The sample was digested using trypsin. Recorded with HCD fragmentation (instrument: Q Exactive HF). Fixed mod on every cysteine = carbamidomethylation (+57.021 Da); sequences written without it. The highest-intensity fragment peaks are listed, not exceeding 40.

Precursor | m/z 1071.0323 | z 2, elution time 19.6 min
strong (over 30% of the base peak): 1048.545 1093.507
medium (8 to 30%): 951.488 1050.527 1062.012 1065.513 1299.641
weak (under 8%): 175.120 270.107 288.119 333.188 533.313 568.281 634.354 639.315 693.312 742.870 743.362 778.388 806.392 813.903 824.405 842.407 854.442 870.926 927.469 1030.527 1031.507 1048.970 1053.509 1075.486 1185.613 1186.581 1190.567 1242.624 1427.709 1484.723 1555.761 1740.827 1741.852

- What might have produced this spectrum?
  {"GTELGGAAGQGGHPPGYTSLASR": "almost certain, 99%"}

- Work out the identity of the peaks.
  175.120 = y1 | 270.107 = b3-H2O | 288.119 = b3 | 333.188 = y3 | 533.313 = y5 | 568.281 = b7-H2O | 634.354 = y6 | 639.315 = b8-H2O | 742.870 = y15(2+) | 778.388 = y16(2+) | 813.903 = y17(2+) | 824.405 = b10-H2O | 842.407 = b10 | 854.442 = y8 | 870.926 = y19(2+) | 927.469 = y20(2+) | 951.488 = y9 | 1030.527 = y10-H2O | 1031.507 = y10-NH3 | 1048.545 = y10 | 1062.012 = precursor-H2O(2+) | 1065.513 = a13 | 1075.486 = b13-H2O | 1093.507 = b13 | 1185.613 = y11 | 1190.567 = b14 | 1242.624 = y12 | 1299.641 = y13 | 1427.709 = y14 | 1484.723 = y15 | 1555.761 = y16 | 1740.827 = y19

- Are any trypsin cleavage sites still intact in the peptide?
  There are none.